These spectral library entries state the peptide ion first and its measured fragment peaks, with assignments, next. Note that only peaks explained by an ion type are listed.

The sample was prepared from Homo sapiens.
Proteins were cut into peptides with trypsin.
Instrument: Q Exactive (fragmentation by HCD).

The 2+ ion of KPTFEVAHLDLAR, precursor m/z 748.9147
moz = 101.108; RelativeIntensity = 7.6; annotation = a1+
moz = 110.072; RelativeIntensity = 38.5; annotation = immonium H
moz = 120.081; RelativeIntensity = 40.3; annotation = immonium F
moz = 157.108; RelativeIntensity = 11.8; annotation = y1-H2O+
moz = 158.095; RelativeIntensity = 7.4; annotation = y1-NH3+
moz = 171.113; RelativeIntensity = 8.2; annotation = int VA
moz = 175.119; RelativeIntensity = 57.4; annotation = y1+
moz = 181.097; RelativeIntensity = 14.8; annotation = int PT-H2O
moz = 199.107; RelativeIntensity = 27.7; annotation = int PT
moz = 209.128; RelativeIntensity = 36.1; annotation = b2-NH3+
moz = 226.155; RelativeIntensity = 82.7; annotation = b2+
moz = 277.117; RelativeIntensity = 9.1; annotation = int FE
moz = 359.240; RelativeIntensity = 87.3; annotation = y3+
moz = 378.167; RelativeIntensity = 8.7; annotation = int TFE
moz = 474.267; RelativeIntensity = 15.1; annotation = b4+
moz = 475.217; RelativeIntensity = 31.1; annotation = int PTFE
moz = 585.810; RelativeIntensity = 9.0; annotation = y10++
moz = 587.349; RelativeIntensity = 12.1; annotation = y5+
moz = 636.340; RelativeIntensity = 14.7; annotation = y11++
moz = 636.837; RelativeIntensity = 15.7; annotation = y11++ 13C
moz = 684.862; RelativeIntensity = 76.5; annotation = y12++
moz = 685.366; RelativeIntensity = 81.5; annotation = y12++ 13C
moz = 724.406; RelativeIntensity = 63.6; annotation = y6+
moz = 739.908; RelativeIntensity = 13.8; annotation = parent-H2O++
moz = 795.444; RelativeIntensity = 100.0; annotation = y7+
moz = 894.517; RelativeIntensity = 66.3; annotation = y8+
moz = 1023.560; RelativeIntensity = 54.9; annotation = b9+
moz = 1170.620; RelativeIntensity = 54.6; annotation = y10+
moz = 1253.656; RelativeIntensity = 10.5; annotation = y11-H2O+
moz = 1271.667; RelativeIntensity = 82.9; annotation = y11+
moz = 1368.706; RelativeIntensity = 65.9; annotation = y12+
Estimated probability: 99%

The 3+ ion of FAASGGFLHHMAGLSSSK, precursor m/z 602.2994
moz = 110.072; RelativeIntensity = 15.1; annotation = immonium H
moz = 120.081; RelativeIntensity = 100.0; annotation = immonium F
moz = 129.102; RelativeIntensity = 9.6; annotation = y1-H2O+
moz = 130.086; RelativeIntensity = 3.1; annotation = y1-NH3+
moz = 147.113; RelativeIntensity = 6.7; annotation = y1+
moz = 191.118; RelativeIntensity = 30.0; annotation = a2+
moz = 219.113; RelativeIntensity = 25.0; annotation = b2+
moz = 234.145; RelativeIntensity = 6.9; annotation = y2+
moz = 290.150; RelativeIntensity = 2.6; annotation = b3+
moz = 321.178; RelativeIntensity = 2.8; annotation = y3+
moz = 408.208; RelativeIntensity = 3.5; annotation = y4+
moz = 527.756; RelativeIntensity = 3.1; annotation = y10++
moz = 758.368; RelativeIntensity = 3.2; annotation = y15++
moz = 758.863; RelativeIntensity = 3.9; annotation = y15++ 13C
moz = 780.392; RelativeIntensity = 3.5; annotation = y8+
moz = 829.409; RelativeIntensity = 3.1; annotation = y17++
moz = 917.446; RelativeIntensity = 8.2; annotation = y9+
moz = 1054.504; RelativeIntensity = 3.2; annotation = y10+
Estimated probability: 99%